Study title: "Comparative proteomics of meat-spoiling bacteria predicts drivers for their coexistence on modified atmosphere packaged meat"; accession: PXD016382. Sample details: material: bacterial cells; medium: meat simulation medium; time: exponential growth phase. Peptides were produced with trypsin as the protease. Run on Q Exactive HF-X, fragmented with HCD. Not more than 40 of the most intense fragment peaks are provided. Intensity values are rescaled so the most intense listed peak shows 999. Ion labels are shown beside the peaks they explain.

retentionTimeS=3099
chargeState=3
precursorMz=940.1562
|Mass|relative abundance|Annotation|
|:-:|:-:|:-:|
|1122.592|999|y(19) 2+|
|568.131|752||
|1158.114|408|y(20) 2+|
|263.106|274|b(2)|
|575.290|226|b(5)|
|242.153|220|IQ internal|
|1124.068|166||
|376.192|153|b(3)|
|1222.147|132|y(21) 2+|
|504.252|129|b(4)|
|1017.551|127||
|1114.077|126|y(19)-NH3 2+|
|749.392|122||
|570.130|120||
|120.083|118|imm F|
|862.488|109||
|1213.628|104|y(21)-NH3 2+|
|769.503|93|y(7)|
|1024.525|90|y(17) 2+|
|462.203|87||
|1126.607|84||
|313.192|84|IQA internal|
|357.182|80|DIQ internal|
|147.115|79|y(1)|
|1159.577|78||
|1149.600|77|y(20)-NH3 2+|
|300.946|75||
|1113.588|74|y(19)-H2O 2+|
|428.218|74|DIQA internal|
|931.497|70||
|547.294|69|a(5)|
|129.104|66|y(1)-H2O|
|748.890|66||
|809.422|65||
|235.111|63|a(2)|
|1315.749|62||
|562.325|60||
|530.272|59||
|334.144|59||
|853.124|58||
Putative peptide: FDIQAPVSEFNRDEWNTPNKVIAK
Match confidence: 0.90
Modified residues: none; Theoretical neutral mass: 2817.4086 Da; Intensity explained: 63%; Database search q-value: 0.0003; Precursor neutral mass: 2817.447 Da